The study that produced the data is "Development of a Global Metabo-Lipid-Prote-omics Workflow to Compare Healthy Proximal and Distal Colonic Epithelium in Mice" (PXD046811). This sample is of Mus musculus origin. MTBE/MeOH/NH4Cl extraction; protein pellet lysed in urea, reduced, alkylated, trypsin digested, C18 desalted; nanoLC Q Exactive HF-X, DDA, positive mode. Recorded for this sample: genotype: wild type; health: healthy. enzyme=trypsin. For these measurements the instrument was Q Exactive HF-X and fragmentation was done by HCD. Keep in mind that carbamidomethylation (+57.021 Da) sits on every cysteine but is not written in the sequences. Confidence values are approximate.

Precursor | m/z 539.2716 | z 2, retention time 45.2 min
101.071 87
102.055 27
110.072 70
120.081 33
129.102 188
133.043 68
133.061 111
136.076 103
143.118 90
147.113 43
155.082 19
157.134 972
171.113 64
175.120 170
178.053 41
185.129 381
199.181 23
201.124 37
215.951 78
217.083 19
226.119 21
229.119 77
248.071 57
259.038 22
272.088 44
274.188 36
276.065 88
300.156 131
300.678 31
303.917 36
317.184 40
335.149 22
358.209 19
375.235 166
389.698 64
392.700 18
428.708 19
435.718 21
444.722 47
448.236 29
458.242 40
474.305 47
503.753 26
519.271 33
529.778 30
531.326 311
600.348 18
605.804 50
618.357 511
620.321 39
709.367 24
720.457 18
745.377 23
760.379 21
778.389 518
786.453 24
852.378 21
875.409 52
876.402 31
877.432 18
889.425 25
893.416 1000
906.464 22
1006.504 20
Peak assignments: 133.043 (imm. C(cam)) | 157.134 (a2) | 175.120 (y1) | 185.129 (b2) | 201.124 (int. VT) | 229.119 (int. LD) | 248.071 (int. CS) | 274.188 (y2) | 276.065 (int. DC) | 300.156 (b3) | 300.678 (y6-H2O++) | 358.209 (y3-NH3) | 375.235 (y3) | 389.698 (y7++) | 474.305 (y4) | 503.753 (y9++) | 531.326 (y5) | 600.348 (y6-H2O) | 618.357 (y6) | 760.379 (y7-H2O) | 778.389 (y7) | 875.409 (y8-H2O) | 893.416 (y8) | 1006.504 (y9)
Interpretation: ALDCSGVTVR
How sure: very high, 99%
Competing matches: none
Formula: C43H76N14O16S | Monoisotopic mass: 1076.5284 Da | Precursor error: +0.2 ppm | Intensity explained: 74% | Protein: Nicotinate phosphoribosyltransferase (Naprt, Q8CC86) | Order not shown by the fragments: none